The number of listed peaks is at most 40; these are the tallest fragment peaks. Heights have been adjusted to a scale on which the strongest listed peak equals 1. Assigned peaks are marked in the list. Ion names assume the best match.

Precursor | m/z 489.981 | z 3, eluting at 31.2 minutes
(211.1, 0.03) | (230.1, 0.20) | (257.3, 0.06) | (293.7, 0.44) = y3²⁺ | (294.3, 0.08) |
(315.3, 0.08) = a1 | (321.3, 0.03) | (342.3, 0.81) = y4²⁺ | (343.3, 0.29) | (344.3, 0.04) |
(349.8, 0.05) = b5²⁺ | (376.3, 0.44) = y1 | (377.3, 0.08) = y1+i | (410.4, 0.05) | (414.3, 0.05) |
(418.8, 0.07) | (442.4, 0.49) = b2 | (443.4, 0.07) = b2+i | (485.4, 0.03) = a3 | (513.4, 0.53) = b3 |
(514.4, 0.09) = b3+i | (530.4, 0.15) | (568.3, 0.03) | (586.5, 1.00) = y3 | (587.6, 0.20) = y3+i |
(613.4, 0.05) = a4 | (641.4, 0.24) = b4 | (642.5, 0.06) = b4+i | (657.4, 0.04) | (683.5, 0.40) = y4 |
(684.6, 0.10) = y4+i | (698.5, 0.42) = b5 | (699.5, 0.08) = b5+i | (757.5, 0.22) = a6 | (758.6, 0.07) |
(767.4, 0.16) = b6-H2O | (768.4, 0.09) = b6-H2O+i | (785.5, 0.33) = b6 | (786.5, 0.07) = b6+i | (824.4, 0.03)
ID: [TMT6plex]-LVAQGSPPLK[TMT6plex] (secure)
Monoisotopic mass: 1466.9226 Da
Share of listed intensity explained: 84%
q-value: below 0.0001
From protein: Peroxisomal bifunctional enzyme (Ehhadh, Q9DBM2)
Position in protein: 696-705
Protein's organism: Mus musculus
Observed mass: 1466.921 Da

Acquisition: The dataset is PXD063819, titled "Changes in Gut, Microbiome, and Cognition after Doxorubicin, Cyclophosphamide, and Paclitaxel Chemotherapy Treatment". Organism(s): Mus musculus. The protease here was trypsin. Source instrument: Orbitrap Eclipse. Fragment m/z values are accurate only to about 0.5.